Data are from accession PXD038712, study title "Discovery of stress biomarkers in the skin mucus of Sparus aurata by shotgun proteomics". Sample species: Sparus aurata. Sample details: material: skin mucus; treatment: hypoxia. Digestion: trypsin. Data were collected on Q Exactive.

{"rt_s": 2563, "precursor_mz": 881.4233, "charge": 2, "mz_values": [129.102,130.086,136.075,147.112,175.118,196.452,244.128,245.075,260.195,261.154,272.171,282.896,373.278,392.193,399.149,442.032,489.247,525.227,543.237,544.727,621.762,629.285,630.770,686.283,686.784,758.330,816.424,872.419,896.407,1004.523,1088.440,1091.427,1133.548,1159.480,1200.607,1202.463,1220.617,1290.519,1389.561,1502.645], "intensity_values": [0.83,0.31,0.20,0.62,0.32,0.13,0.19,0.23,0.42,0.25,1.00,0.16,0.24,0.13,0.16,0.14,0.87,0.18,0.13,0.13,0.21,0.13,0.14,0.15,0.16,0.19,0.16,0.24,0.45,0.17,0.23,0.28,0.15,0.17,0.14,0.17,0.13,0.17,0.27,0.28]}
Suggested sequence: KGGQEEESQDATELLK
Conf.: 0.90
Could also be: none close
Molecular formula: C72H120N20O31
Calculated monoisotopic mass: 1760.8428 Da
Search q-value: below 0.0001
Protein: ATP-binding cassette sub-family F member 1 (ABCF1, A0A671U290)
Position in protein: 594-609
Observed mass: 1760.832 Da
Peak labels: y1+ 147.112, y2+ 260.195, y3+ 373.278, y9+ 1004.523, y10+ 1133.548, b6+ 629.285, b7+ 758.330, b10+ 1088.440, b10++ 544.727, b11+ 1159.480, b12++ 630.770, b13+ 1389.561, b14+ 1502.645, y1-H2O+ 129.102, y1-NH3+ 130.086, b12-H2O++ 621.762, b13-H2O++ 686.283, b13-NH3++ 686.784, prec-H2O++ 872.419